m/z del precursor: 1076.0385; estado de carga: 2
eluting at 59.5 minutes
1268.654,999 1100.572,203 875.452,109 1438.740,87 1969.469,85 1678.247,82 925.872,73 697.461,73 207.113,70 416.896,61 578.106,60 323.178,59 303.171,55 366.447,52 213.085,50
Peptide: AYLDSYGIPAPQGSTVNELR
Confidence in the match: low
Observed mass: 2150.062 Da
Ions assigned:
207.113	a2
875.452	y8
1100.572	y10
1268.654	y12
1438.740	y14

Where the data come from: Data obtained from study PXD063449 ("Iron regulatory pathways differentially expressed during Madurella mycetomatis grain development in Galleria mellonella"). Sample species: Madurella mycetomatis. Sample conditions: strain: MM55; material: mycelia; treatment: iron limitation; time: 7 days; medium: iron-deplete yeast nitrogen base with glucose and glutamine, pH 6.5; extract: SDS lysate, FASP tryptic digest. Protease used: trypsin. Acquisition: HCD on Q Exactive.